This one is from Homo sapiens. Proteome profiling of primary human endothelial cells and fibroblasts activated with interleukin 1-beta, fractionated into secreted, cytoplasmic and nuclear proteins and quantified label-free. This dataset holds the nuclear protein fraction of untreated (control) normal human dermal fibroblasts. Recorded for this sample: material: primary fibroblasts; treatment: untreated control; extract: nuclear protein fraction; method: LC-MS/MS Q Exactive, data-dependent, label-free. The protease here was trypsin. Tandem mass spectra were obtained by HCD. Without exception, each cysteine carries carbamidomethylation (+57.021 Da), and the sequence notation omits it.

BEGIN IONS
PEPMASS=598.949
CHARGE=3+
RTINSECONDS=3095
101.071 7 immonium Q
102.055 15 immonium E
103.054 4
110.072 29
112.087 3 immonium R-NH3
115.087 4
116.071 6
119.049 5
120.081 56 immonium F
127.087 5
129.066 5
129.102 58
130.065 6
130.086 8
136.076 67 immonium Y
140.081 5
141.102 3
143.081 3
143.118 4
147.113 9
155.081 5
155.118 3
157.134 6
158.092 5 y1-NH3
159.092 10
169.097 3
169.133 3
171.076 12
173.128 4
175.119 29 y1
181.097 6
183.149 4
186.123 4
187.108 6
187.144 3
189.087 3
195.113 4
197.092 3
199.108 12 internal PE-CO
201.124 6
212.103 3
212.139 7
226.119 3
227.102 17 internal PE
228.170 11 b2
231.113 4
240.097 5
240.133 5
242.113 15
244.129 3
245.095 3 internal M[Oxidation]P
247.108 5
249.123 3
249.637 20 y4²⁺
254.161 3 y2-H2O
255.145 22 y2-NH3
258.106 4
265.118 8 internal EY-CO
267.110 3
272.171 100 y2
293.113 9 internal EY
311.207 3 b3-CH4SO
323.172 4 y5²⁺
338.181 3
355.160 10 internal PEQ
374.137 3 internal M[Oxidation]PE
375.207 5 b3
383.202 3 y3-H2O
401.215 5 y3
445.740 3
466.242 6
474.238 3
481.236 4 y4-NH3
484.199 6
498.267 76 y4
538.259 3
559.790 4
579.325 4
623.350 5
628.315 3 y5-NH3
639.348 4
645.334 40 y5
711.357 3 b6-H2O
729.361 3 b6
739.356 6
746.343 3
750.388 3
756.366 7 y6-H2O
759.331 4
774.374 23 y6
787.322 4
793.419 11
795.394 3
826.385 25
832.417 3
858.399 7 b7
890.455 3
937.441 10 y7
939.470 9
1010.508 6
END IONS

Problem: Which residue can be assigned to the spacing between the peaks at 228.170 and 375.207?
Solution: The gap comes to 147.037. The residue that fits is methionine (M) with oxidation, residue mass 147.035.

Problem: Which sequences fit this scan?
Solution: VKM[Oxidation]PEQEYEFPEPR, 99%

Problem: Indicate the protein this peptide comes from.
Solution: Anthrax toxin receptor 1 (ANTXR1, Q9H6X2), residues 418 to 431.

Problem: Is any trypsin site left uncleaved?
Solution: Cleavage was missed after K2, for a total of 1.